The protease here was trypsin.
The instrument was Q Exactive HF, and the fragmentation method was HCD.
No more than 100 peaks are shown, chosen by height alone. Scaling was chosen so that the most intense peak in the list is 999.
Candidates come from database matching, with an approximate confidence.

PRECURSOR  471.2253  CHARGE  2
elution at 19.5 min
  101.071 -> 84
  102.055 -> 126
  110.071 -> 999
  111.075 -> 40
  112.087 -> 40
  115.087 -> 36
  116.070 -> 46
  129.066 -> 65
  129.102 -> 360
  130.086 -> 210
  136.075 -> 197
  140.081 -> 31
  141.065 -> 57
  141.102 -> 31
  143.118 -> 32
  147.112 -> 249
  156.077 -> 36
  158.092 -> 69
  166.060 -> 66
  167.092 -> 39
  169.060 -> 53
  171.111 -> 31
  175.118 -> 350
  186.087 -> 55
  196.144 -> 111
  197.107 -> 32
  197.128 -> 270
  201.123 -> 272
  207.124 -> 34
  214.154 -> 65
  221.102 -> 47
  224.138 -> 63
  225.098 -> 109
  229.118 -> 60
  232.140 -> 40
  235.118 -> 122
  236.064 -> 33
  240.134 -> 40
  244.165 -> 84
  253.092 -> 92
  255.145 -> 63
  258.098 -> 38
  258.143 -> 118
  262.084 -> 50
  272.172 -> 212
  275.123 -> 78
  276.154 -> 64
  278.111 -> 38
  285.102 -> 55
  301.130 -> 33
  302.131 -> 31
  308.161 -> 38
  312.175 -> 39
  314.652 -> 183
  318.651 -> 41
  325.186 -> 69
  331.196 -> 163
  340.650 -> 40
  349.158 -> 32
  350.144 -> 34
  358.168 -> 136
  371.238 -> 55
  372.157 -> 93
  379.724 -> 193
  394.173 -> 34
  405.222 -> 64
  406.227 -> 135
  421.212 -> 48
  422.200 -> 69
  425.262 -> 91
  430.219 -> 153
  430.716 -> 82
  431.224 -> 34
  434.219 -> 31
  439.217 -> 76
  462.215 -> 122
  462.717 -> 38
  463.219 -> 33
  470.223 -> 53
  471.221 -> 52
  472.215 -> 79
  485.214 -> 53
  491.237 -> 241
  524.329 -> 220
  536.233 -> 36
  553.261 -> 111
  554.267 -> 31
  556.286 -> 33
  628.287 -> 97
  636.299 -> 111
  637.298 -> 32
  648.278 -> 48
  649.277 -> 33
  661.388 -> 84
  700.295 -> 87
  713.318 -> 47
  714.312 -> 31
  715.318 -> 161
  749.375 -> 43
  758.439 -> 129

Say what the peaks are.
147.112 [y1 +K], 276.154 [y2 +E], 439.217 [y3 +Y], 553.261 [y4 +N], 700.295 [y5 +M[Oxidation]], 129.102 [y1-H2O], 130.086 [y1-NH3], 258.143 [y2-H2O], 536.233 [y4-NH3], 636.299 [y5-CH4SO], 224.138 [b2-H2O], 325.186 [b3-CH4SO], 372.157 [b3-NH3], 485.214 [b4-H2O], 648.278 [b5-H2O], 101.071 [a1], 214.154 [a2], 462.215 [precursor-H2O++], 471.221 [precursor++], 102.055 [imm E], 136.075 [imm Y], 462.717 [precursor-H2O++ 13C], 463.219 [precursor-H2O++ 13C2], 554.267 [y4 13C], 637.298 [y5-CH4SO 13C], 649.277 [b5-H2O 13C]

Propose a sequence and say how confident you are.
QLM[Oxidation]NYEK (prob. 99%)